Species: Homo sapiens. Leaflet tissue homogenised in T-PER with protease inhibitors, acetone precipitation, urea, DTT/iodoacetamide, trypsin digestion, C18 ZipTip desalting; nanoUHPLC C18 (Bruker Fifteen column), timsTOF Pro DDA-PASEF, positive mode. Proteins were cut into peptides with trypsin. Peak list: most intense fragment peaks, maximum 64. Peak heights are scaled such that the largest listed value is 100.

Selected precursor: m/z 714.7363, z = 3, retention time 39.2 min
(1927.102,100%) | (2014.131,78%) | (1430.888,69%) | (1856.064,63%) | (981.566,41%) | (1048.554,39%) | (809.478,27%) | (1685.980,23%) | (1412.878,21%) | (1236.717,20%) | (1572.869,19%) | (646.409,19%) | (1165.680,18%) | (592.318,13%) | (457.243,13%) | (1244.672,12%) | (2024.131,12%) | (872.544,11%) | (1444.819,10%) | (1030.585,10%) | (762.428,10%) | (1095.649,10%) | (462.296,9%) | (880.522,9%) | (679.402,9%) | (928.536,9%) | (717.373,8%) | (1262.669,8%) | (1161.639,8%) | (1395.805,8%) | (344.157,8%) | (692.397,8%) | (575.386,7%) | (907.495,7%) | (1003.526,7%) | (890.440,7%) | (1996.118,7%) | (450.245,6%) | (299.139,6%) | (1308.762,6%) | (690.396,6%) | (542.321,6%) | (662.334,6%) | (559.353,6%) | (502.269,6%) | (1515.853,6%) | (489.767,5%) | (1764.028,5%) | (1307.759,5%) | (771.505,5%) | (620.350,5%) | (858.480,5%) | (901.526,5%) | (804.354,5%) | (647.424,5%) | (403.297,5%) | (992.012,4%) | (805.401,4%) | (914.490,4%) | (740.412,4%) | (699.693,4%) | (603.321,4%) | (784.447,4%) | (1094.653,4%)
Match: (cam)-ASAGLLGAHAAAITAYALTLTK, 0.80
Annotated peaks:
344.16 b4+
457.24 b5+
462.30 y4+
575.39 y5+
646.41 y6+
809.48 y7+
880.52 y8+
928.54 y19++
981.57 y9+
1048.55 b12+
1094.65 y10+
1161.64 b13+
1165.68 y11+
1236.72 y12+
1244.67 b14-H2O+
1262.67 b14+
1307.76 y13+
1308.76 y13+ 13C
1444.82 y14+
1515.85 y15+
1572.87 y16+
1685.98 y17+
1856.06 y19+
1927.10 y20+
1996.12 b21+
2014.13 y21+